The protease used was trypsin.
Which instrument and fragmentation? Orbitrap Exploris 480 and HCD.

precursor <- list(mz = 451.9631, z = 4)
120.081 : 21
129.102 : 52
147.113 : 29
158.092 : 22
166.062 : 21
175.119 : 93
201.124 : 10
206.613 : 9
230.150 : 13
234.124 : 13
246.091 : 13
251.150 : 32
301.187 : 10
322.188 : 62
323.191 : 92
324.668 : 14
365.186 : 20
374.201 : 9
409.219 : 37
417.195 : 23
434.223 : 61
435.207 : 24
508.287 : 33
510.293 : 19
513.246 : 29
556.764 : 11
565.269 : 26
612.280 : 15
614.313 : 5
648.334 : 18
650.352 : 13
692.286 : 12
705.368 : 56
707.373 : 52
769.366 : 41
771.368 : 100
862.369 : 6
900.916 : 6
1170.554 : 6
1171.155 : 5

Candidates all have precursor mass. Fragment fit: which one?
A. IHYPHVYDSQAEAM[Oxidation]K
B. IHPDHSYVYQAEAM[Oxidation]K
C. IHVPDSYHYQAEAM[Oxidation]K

IHYPHVYDSQAEAM[Oxidation]K, listed as A.

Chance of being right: 0.99
Ion assignments: 129.102 (y1-H2O), 147.113 (y1), 230.150 (y2-CH4SO), 251.150 (b2), 301.187 (y3-CH4SO), 324.668 (b5²⁺), 365.186 (y3), 374.201 (b6²⁺), 513.246 (b8²⁺), 556.764 (b9²⁺), 565.269 (y5), 612.280 (b10-NH3²⁺), 648.334 (b5)